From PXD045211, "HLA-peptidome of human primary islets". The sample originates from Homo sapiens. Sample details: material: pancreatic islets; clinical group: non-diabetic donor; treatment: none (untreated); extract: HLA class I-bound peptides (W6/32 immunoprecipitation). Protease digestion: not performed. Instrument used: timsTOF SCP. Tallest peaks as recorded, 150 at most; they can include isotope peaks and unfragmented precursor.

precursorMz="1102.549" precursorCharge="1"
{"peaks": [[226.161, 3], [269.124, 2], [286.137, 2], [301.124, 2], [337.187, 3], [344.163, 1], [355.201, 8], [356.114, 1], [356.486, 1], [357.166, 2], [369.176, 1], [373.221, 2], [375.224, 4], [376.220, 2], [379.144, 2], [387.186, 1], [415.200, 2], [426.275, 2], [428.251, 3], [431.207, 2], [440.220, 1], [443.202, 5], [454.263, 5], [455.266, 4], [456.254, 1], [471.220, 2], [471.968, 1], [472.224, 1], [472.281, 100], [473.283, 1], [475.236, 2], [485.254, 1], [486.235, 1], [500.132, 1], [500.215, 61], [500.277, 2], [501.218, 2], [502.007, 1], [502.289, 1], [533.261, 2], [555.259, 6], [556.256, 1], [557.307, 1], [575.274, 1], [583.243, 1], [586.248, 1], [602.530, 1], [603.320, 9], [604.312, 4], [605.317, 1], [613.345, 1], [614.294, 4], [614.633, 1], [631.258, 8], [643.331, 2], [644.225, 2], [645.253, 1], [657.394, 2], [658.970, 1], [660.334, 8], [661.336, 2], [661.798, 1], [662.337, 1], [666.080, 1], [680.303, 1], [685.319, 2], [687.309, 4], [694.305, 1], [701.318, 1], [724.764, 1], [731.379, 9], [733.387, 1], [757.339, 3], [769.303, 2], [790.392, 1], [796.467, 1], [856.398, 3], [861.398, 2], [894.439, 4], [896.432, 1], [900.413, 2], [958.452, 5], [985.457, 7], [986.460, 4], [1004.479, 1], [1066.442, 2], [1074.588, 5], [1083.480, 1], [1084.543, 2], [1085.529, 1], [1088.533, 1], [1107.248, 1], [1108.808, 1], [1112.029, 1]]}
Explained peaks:
* 472.281 = y(4)
* 500.215 = b(5)
* 603.320 = y(5)
* 731.379 = y(7)
* 660.334 = y(6)
* 355.201 = internal PKE
* 631.258 = b(6)
* 985.457 = b(9)
* 454.263 = y(4)-H2O
* 443.202 = b(4)
* 375.224 = y(3)
* 894.439 = y(8)
* 986.460 = b(9) iso1
* 856.398 = b(8)
* 337.187 = internal PKE-H2O
* 1084.543 = p-H2O
* 501.218 = b(5) iso1
* 643.331 = y(6)-NH3
* 661.336 = y(6) iso1
* 357.166 = internal AGMP
* 415.200 = a(4)
* 486.235 = internal MPKE
* 473.283 = y(4) iso1
* 344.163 = a(3)
* 472.224 = a(5)
* 1085.529 = p-NH3
* 662.337 = y(6) iso2
Peptide: (pyro)-QPYAGMPKEV
Confidence: 90%
Modifications: cyclisation to pyroglutamate on the N-terminus; Chemical formula: C50H75N11O15S; Theoretical neutral mass: 1101.5165 Da; Intensity explained: 70%; Bond coverage: 8 of 9; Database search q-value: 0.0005; Observed mass: 1101.542 Da